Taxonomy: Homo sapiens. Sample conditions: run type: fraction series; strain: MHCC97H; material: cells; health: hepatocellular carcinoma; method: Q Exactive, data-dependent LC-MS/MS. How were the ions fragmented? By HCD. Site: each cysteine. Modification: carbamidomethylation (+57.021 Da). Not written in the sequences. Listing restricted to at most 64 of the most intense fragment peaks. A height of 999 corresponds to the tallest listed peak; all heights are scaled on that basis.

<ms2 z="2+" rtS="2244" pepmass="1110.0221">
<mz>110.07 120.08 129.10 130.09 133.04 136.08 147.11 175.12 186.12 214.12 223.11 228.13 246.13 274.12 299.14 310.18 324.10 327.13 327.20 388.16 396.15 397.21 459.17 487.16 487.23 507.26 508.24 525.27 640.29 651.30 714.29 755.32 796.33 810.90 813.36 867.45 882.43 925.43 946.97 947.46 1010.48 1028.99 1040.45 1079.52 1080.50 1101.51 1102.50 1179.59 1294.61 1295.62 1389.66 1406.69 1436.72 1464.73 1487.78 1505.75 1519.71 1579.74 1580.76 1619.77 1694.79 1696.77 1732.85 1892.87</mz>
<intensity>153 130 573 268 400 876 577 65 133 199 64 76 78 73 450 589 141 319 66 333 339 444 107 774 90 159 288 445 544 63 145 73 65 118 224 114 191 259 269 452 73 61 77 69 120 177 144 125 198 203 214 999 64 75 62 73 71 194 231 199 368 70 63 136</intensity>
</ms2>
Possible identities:
  YYCLNVPLRDGIDDQSYK (0.99)
Modified residues: only the fixed ones
Intensity explained: 81%
Bonds covered: 12 of 17
From protein: Histone deacetylase 3 (HDAC3, O15379)
Residues: 216-233
Protein's organism: Homo sapiens
Neutral mass: 2218.030 Da
Stretches of unproven order: L4-N5, P7-R9, G11-I12
Identified fragments: 1406.69 is y12 | 136.08 is imm. Y | 487.16 is b3 | 310.18 is y2 | 147.11 is y1 | 129.10 is y1-H2O | 640.29 is y5 | 299.14 is a2 | 525.27 is y4 | 397.21 is y3 | 133.04 is imm. C(cam) | 1694.79 is b14 | 388.16 is int(CLN) | 327.13 is b2 | 508.24 is y4-NH3 | 946.97 is y16²⁺ | 130.09 is y1-NH3 | 925.43 is y8 | 1580.76 is b13+i | 813.36 is b6 | 1389.66 is y12-NH3 | 1295.62 is b10+i | 214.12 is int(NV) | 1294.61 is b10 | 1579.74 is b13 | 1101.51 is p-NH3²⁺ | 507.26 is y4-H2O | 714.29 is b5 | 324.10 is int(YC) | 186.12 is int(NV-CO) | 1179.59 is b9 | 487.23 is int(CLNV) | 246.13 is int(CL-CO) | 1040.45 is y9 | 228.13 is int(LN) | 1464.73 is b12 | 1505.75 is y13 | 755.32 is y6 | 274.12 is int(CL) | 327.20 is int(LNV) | 796.33 is b6-NH3 | 1436.72 is a12